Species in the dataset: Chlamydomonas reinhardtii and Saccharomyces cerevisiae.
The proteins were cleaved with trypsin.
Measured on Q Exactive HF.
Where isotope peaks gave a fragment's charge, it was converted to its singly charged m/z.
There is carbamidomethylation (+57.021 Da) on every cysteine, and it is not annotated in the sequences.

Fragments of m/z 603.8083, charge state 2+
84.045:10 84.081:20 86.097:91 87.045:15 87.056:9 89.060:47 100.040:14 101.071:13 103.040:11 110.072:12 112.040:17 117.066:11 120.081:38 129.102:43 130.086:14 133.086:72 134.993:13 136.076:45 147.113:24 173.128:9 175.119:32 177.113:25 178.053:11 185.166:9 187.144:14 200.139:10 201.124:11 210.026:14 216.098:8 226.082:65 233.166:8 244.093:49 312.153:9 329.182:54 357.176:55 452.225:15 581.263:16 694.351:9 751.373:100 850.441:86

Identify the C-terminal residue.
R, arginine.

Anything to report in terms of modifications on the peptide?
Yes. On the peptide: acetylation on the N-terminus.

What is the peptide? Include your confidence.
[Acetyl]-SNIVGIEYNR 99%

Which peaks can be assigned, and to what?
84.045 immonium E-H2O; 86.097 immonium L/I; 87.056 immonium N; 136.076 immonium Y; 175.119 y1; 216.098 a2; 226.082 b2-H2O; 244.093 b2; 329.182 a3; 357.176 b3; 452.225 y3; 581.263 y4; 694.351 y5; 751.373 y6; 850.441 y7